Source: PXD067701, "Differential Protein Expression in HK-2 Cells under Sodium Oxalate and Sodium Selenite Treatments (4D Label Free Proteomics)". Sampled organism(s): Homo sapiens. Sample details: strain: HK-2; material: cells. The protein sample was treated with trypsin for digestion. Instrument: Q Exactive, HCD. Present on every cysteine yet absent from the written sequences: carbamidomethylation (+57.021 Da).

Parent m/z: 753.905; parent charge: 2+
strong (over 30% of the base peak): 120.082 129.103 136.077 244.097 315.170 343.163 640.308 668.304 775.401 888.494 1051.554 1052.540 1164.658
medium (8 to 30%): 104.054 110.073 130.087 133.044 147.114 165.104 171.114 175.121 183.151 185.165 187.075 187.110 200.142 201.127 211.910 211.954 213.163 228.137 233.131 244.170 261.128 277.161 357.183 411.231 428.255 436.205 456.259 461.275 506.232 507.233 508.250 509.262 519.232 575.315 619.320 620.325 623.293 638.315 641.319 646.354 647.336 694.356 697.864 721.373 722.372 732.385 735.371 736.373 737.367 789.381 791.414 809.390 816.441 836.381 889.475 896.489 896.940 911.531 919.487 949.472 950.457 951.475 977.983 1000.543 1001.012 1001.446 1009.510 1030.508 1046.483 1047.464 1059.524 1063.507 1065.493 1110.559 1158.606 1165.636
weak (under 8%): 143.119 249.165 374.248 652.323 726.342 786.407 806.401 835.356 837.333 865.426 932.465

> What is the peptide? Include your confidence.
AGDVIYIEANSGAVK
Confidence: firm
Alternatives: n/a

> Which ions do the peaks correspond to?
129.103 y1-18, 130.087 y1-17, 136.077 Y immonium, 147.114 y1, 228.137 internal GAV, 244.097 b3, 315.170 y7-17^2, 343.163 b4, 374.248 y4, 461.275 y5, 575.315 y6, 619.320 b6, 646.354 y7, 732.385 b7, 775.401 y8, 888.494 y9, 932.465 b9, 1051.554 y10, 1164.658 y11

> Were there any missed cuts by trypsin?
Missed cleavages: none.

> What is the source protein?
RuvB-like 1 (RUVBL1, Q9Y265), residues 187 to 201.